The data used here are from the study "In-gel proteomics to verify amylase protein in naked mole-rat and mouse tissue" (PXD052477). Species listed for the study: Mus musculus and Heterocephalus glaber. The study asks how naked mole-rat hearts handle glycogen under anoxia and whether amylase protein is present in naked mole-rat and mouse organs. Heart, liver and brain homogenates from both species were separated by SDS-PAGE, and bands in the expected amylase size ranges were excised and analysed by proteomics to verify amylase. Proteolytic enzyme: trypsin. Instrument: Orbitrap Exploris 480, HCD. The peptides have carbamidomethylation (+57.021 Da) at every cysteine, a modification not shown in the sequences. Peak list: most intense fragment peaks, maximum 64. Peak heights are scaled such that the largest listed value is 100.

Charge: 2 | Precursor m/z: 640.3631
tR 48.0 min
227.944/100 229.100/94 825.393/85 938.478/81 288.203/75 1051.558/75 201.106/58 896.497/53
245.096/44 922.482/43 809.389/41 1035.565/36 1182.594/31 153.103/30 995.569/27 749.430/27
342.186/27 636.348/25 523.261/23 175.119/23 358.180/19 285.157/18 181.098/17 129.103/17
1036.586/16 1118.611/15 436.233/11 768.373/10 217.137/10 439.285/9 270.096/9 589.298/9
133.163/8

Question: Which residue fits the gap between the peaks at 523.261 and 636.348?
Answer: A residue mass of 113.084, that of leucine or isoleucine (L/I), matches the observed gap of 113.087.

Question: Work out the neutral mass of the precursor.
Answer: With 1.00728 as the proton mass, (m/z − 1.00728) × 2 = 1278.712 Da.

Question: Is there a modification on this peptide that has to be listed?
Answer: No modifications to list.

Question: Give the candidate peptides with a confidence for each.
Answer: GVQVFLISGGFR (99%)

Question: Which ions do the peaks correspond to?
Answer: 129.103 a2 | 175.119 y1 | 285.157 b3 | 436.233 y4 | 523.261 y5 | 636.348 y6 | 749.430 y7 | 896.497 y8 | 995.569 y9
Probable co-eluting peptide: PM(+15.99)ILGYWDLR/2 at m/z 640.33, with 245.096 b2 | 288.203 y2 | 358.180 b3 | 922.482 y7 | 1035.565 y8 | 1182.594 y9